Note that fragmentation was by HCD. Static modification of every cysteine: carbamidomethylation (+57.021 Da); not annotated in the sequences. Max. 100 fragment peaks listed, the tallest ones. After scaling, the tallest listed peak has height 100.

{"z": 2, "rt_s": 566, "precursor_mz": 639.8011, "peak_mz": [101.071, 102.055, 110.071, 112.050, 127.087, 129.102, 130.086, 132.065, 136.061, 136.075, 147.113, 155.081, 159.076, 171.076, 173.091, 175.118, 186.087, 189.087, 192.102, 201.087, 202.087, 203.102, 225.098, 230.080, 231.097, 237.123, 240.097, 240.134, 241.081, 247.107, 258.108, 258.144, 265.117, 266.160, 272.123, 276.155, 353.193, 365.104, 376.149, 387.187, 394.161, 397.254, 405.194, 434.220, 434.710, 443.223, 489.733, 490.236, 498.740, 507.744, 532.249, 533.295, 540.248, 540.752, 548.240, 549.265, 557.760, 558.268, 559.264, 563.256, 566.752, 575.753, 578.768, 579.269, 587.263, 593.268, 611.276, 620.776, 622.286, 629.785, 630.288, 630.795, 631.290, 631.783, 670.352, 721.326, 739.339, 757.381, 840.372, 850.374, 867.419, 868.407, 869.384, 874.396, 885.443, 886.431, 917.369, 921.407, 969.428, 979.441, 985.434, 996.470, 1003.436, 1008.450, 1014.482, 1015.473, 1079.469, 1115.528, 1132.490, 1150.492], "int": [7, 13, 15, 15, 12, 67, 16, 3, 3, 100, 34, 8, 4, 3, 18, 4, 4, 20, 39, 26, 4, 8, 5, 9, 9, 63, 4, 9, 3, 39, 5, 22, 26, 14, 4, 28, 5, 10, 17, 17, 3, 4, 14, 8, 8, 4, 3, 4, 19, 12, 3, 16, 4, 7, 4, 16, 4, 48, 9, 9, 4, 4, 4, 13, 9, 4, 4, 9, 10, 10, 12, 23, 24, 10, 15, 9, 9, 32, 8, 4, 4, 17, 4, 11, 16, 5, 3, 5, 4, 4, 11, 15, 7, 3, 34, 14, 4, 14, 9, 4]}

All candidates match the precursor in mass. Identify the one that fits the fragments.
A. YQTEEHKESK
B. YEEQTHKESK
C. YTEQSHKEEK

C, sequence YTEQSHKEEK. The b and y ions that match come to 7 for A, 5 for B and 18 for C.

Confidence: confident
Peaks accounted for: 101.071 -> immonium Q; 102.055 -> immonium E; 110.071 -> immonium H; 129.102 -> y1-H2O; 130.086 -> y1-NH3; 136.075 -> immonium Y; 147.113 -> y1; 203.102 -> internal TE-CO; 225.098 -> internal SH; 231.097 -> internal TE; 237.123 -> a2; 240.097 -> internal EQ-H2O; 247.107 -> b2-H2O; 258.108 -> internal EQ; 258.144 -> y2-H2O; 265.117 -> b2; 266.160 -> internal HK; 276.155 -> y2; 353.193 -> internal SHK; 376.149 -> b3-H2O; 387.187 -> y3-H2O; 394.161 -> b3; 405.194 -> y3; 434.220 -> y7-H2O++; 434.710 -> y7-NH3++; 443.223 -> y7++; 498.740 -> y8-H2O++; 507.744 -> y8++; 533.295 -> y4; 549.265 -> y9-H2O++; 558.268 -> y9++; 566.752 -> b9++; 630.795 -> p-H2O++; 631.290 -> p-NH3++; 670.352 -> y5; 757.381 -> y6; 867.419 -> y7-H2O; 868.407 -> y7-NH3; 874.396 -> b7; 885.443 -> y7; 985.434 -> b8-H2O; 996.470 -> y8-H2O; 1003.436 -> b8; 1014.482 -> y8; 1115.528 -> y9; 1132.490 -> b9